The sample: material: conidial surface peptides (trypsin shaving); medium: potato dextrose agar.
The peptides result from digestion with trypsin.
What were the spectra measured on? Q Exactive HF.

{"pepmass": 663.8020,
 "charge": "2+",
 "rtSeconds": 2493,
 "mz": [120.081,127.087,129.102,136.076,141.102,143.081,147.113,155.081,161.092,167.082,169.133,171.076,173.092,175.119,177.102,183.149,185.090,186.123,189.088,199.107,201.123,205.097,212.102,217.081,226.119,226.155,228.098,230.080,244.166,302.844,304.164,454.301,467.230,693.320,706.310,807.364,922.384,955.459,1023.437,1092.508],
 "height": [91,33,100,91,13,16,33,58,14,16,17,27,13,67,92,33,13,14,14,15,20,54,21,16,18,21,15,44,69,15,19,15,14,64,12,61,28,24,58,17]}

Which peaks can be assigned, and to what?
y1: 175.12
y3: 467.23
y5: 693.32
y6: 807.36
y7: 922.38
b2: 205.10
b3: 304.16
b9: 1023.44
a2: 177.10
int. TD-CO: 189.09
int. VT: 201.12
int. NP: 212.10
int. TD: 217.08
F immonium: 120.08
Y immonium: 136.08

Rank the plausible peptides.
GFVTDNPEYER
How sure: 0.99

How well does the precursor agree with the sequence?
+0.5 ppm, based on a calculated m/z of 663.8017.